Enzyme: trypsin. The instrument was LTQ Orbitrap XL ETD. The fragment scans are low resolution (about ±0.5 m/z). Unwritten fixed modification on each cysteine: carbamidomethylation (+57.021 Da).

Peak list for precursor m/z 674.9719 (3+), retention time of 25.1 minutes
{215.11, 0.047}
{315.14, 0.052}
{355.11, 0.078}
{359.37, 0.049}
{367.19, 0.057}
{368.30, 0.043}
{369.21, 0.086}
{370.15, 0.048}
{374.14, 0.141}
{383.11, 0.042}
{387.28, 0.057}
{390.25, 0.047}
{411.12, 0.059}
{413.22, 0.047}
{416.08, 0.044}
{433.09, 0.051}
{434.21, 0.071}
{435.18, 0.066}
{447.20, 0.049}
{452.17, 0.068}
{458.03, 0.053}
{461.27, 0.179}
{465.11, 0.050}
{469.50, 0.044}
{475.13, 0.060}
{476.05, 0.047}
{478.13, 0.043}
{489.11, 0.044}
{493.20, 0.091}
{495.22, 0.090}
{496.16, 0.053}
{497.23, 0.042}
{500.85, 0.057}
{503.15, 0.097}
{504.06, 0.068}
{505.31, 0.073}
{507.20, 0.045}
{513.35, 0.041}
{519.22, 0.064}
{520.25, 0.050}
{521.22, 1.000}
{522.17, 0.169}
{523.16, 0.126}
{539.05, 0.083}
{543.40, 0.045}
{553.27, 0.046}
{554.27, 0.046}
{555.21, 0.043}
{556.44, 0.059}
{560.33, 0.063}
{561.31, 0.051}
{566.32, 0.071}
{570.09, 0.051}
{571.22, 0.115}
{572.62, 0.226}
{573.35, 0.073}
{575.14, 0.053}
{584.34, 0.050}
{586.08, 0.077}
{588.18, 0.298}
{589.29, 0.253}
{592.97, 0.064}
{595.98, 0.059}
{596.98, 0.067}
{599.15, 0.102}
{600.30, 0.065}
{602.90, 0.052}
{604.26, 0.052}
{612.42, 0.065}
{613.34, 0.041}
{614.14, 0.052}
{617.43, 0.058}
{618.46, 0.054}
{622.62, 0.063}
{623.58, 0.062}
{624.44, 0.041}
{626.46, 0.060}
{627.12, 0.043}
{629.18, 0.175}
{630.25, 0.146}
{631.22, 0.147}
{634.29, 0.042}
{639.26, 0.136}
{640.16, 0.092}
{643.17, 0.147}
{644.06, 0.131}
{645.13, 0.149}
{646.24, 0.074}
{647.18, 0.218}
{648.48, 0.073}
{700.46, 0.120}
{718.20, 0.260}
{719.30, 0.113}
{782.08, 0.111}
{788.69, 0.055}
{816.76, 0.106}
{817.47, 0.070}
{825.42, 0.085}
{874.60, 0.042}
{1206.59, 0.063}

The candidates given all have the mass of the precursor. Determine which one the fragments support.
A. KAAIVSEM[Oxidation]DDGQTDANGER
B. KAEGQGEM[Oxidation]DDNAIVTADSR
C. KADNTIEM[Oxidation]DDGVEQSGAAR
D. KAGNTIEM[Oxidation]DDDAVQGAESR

C; KADNTIEM[Oxidation]DDGVEQSGAAR.

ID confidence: near certain
Explained peaks:
- b3, 315.14
- y4, 374.14
- y5, 461.27
- y10^2, 495.22
- y6-H2O, 571.22
- b6, 643.17
- y7, 718.20
- y7 13C, 719.30
- b14^2, 782.08
- b15-NH3^2 or b15-H2O^2, 816.76
- y8, 817.47
- b15^2, 825.42